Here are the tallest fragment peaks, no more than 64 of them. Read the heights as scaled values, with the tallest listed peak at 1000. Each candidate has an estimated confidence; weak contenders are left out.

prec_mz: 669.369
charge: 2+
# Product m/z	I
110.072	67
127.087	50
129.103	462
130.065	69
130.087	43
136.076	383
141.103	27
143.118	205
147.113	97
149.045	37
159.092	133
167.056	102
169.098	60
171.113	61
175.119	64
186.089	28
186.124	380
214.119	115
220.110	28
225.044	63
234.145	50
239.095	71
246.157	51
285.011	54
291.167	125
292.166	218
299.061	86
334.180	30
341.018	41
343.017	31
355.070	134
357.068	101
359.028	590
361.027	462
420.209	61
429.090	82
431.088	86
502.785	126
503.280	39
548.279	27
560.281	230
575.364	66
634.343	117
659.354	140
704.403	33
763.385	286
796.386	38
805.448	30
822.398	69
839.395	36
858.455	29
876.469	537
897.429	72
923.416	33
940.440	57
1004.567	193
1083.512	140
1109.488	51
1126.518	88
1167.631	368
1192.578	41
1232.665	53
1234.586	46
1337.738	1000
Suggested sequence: GIYKLETLEGSK
ID confidence: toss-up, 50%
Close rivals: GIYKLETIEGSK (toss-up, 50%)
Leucine and isoleucine cannot be told apart here.
Fragment annotation for the first candidate:
129.103 → y1-H2O
130.087 → y1-NH3
136.076 → imm(Y)
143.118 → a2
147.113 → y1
171.113 → b2
234.145 → y2
291.167 → y3
334.180 → b3
420.209 → y4
502.785 → y9^2+
575.364 → b5
634.343 → y6
704.403 → b6
763.385 → y7
805.448 → b7
858.455 → y8-H2O
876.469 → y8
1004.567 → y9
1167.631 → y10
1337.738 → prec

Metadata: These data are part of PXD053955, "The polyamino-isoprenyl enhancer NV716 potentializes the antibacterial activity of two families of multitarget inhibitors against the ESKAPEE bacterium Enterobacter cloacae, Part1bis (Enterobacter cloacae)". Species: Enterobacter cloacae. Experimental condition: strain: ATCC 23355; material: cell lysate; extract: streptavidin enrichment of click-labelled proteins. Digested with trypsin. MS instrument: Q Exactive Plus. The software merged each recognised isotope cluster into one peak at charge 1.